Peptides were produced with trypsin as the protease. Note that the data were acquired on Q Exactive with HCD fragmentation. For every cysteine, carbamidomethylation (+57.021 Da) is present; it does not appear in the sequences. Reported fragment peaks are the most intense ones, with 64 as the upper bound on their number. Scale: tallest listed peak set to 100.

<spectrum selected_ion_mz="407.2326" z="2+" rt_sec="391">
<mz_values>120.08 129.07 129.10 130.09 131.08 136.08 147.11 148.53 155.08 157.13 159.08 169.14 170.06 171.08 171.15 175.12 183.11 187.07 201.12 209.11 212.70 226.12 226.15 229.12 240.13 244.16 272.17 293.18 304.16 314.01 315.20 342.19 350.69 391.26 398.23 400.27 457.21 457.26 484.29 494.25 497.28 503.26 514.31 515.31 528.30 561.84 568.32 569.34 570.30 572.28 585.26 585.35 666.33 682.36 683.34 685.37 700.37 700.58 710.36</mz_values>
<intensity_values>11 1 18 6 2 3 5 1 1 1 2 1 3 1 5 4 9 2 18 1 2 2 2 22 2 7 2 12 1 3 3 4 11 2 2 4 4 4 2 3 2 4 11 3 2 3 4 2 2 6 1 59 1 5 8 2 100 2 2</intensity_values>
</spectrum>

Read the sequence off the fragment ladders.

Precursor m/z 407.2326, charge 2+, neutral mass 812.451 Da.

For the y series, read from the C-terminus and start from water plus a proton (19.018):
y1 147.11: +128.09 = K
y2 244.16: +97.05 = P
y3 400.27: +156.11 = R
y4 514.31: +114.04 = N
y5 585.35: +71.04 = A
y6 700.37: +115.02 = D
Going from the last y ion to the whole peptide (MH+): 113.09 = L/I

b-ion ladder, read starting at the N-terminus, from a single proton (1.007):
b2 229.12: +228.11 = a gap, perhaps D + L/I, or E + V, or M + P
b? 570.30: +341.18 = a stretch of undetermined residues
Subtracting water and the last b ion from MH+: 225.15 = a gap, perhaps K + P

IDANRPK is the matched peptide, and its calculated mass is 812.450 Da. These steps cannot tell L from I.

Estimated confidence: 0.99
Fragment assignments: y1-H2O (129.10) | y1-NH3 (130.09) | y1 (147.11) | int(DA-CO) (159.08) | int(DA) (187.07) | a2 (201.12) | y2-H2O (226.15) | b2 (229.12) | y2 (244.16) | y5(2+) (293.18) | int(ANR) (342.19) | y6(2+) (350.69) | prec-H2O(2+) (398.23) | y3 (400.27) | y4-NH3 (497.28) | y4 (514.31) | y5-NH3 (568.32) | b5 (570.30) | y5 (585.35) | y6-H2O (682.36) | y6-NH3 (683.34) | y6 (700.37)